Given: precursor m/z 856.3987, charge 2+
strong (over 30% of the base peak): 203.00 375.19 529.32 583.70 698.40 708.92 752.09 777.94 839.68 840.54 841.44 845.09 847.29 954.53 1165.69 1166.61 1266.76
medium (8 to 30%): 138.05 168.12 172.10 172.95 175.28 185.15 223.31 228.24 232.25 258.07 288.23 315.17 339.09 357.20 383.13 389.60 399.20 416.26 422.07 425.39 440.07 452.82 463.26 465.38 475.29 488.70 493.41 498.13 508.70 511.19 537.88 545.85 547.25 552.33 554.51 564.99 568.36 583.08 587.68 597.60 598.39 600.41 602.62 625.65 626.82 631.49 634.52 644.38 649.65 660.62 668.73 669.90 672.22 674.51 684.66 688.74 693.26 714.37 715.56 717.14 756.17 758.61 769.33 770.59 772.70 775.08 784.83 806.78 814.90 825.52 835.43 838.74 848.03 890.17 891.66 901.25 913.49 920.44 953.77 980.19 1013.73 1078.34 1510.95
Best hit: ASSEATPDLAAAEDHAR (0.99)
Modified residues: none
Monoisotopic mass: 1710.7809 Da
Intensity explained: 18%
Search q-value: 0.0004
Measured neutral mass: 1710.783 Da
Annotation: y1 (175.28); b3-H2O or y2-H2O (228.24); b4-H2O (357.20); b4 (375.19); b6-H2O (529.32); b6 (547.25); y11++ (583.70); b7 (644.38); y6 (698.40); y8 (840.54); precursor-H2O++ (847.29); y11 (1165.69); y12 (1266.76)

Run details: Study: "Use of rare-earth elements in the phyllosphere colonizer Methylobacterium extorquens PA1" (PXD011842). The origin of the sample is Methylorubrum extorquens PA1. Sample details: strain: PA1; material: bacterial cells; setting: in planta (Arabidopsis thaliana phyllosphere). The protein sample was treated with trypsin for digestion. Which instrument and fragmentation? Orbitrap Fusion and HCD. Fragments were measured at unit resolution, so match them within 0.5 m/z.